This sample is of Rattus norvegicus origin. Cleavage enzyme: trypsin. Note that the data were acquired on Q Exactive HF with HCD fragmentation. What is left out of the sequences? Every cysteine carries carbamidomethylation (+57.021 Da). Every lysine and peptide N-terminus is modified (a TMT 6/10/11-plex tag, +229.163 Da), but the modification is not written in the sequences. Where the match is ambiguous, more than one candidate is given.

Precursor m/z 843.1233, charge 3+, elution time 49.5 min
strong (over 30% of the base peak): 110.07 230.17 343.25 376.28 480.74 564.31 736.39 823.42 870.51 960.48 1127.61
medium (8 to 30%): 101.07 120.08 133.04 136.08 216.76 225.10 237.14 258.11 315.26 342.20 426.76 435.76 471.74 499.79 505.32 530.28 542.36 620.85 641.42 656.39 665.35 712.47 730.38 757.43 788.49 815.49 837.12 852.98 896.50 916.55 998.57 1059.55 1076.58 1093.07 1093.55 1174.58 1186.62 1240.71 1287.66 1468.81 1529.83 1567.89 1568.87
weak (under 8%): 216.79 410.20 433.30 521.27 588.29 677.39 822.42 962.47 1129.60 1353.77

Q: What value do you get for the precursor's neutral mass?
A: It comes to 2526.348 Da, via (m/z − 1.00728) × 3.

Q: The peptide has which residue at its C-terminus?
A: Lysine, K.

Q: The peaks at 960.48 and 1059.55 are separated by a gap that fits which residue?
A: Difference 99.07, in line with valine (V) (residue mass 99.07).

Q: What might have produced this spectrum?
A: LPTDTLQELLDVHSACEK 99%

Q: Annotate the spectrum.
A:
101.07 imm Q
110.07 imm H
133.04 imm C(cam)
225.10 internal HS
230.17 intact tag
237.14 internal VH
258.11 internal QE
315.26 a(1)+
342.20 internal LLD
343.25 b(1)+
376.28 y(1)+
471.74 y(6)-H2O++
480.74 y(6)++
505.32 y(2)+
521.27 y(7)-H2O++
530.28 y(7)++
656.39 b(4)+
665.35 y(3)+
736.39 y(4)+
757.43 b(5)+
823.42 y(5)+
837.12 p-H2O+++
852.98 b(13)++
870.51 b(6)+
896.50 b(14)++
960.48 y(6)+
998.57 b(7)+
1059.55 y(7)+
1093.07 y(17)++
1127.61 b(8)+
1174.58 y(8)+
1240.71 b(9)+
1287.66 y(9)+
1353.77 b(10)+
1468.81 b(11)+
1567.89 b(12)+

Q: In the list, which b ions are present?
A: b1, b4, b5, b6, b7, b8, b9, b10, b11, b12, b13 and b14.

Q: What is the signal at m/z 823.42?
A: The ion y(5)+ accounts for m/z 823.42: the last 5 residues (SACEK), charge 1+.

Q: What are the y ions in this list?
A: y1, y2, y3, y4, y5, y6, y7, y8, y9 and y17.

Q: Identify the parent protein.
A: RCG28487 (Gbp7, A6HW64), residues 344 to 361; it is shared, with other genes numbering 1.